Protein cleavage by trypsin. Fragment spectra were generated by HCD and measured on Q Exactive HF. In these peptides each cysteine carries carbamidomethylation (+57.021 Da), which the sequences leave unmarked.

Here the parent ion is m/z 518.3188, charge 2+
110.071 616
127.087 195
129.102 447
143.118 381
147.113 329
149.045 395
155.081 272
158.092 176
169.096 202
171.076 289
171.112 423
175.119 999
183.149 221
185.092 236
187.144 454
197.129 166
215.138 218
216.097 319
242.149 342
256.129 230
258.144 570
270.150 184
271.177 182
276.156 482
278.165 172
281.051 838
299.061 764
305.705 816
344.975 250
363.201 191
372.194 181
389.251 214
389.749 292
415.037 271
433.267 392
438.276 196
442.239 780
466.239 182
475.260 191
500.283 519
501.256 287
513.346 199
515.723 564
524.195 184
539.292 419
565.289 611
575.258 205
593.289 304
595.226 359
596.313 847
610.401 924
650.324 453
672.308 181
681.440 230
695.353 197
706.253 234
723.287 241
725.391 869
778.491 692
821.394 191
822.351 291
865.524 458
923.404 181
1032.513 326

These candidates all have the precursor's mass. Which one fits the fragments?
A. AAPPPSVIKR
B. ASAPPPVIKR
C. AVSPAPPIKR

C: AVSPAPPIKR.

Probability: 99%
Ion assignments:
y(1)	175.119
y(5)	610.401
y(5) 2+	305.705
y(7)	778.491
b(3)	258.144
y(8)	865.524
b(2)	171.112
y(8) 2+	433.267
a(2)	143.118
y(7) 2+	389.749
SPA internal	256.129
y(6)	681.440
y(4)	513.346
PAPP internal	363.201
y(1)-NH3	158.092